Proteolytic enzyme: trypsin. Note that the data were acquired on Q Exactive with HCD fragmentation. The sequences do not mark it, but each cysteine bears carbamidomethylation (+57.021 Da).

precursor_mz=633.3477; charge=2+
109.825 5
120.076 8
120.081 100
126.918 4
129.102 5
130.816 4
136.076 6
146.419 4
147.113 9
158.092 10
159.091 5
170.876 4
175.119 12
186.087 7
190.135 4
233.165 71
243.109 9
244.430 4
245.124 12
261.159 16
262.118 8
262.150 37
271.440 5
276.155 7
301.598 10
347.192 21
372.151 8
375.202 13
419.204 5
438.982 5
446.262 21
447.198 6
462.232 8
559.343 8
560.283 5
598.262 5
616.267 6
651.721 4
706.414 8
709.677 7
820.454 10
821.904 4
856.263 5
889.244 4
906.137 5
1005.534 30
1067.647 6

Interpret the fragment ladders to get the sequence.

The precursor, m/z 633.3477 with charge state 2+, has neutral mass 1264.681 Da.

y ions read from the C-terminal end; the starting point is water plus a proton (19.018):
y1 147.113: +128.095 = K
y2 276.155: +129.042 = E
y3 347.192: +71.037 = A
y4 446.262: +99.070 = V
y5 559.343: +113.081 = L/I
y6 706.414: +147.071 = F
y7 820.454: +114.040 = N
y9 1005.534: +185.080 = a gap, perhaps A + N, or G + Q
Step from the final y ion to the whole peptide (MH+): 260.15 = a gap, perhaps F + L/I

b ladder as read from the N-terminus, with a proton (1.007) as the base:
b2 261.159: +260.152 = a gap, perhaps F + L/I
b? 560.283: +299.124 = residues left unassigned

Putting the steps together: [gap 260.152][gap 185.080]NFLVAEK. This is not a full sequence. Read L as L or I.

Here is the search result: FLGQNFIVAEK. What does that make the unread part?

260.152: FL, 260.152 by calculation
185.080: GQ, 185.080 by calculation
Peptide mass: 1264.682 Da (calculated).

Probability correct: 0.99
Annotation: 120.081 (F immonium), 129.102 (y1-H2O), 147.113 (y1), 158.092 (internal GQ-CO), 186.087 (internal GQ), 233.165 (a2), 243.109 (internal QN), 261.159 (b2), 262.118 (internal NF), 276.155 (y2), 347.192 (y3), 375.202 (internal NFI), 446.262 (y4), 447.198 (internal GQNF), 559.343 (y5), 560.283 (b5), 706.414 (y6), 820.454 (y7), 1005.534 (y9)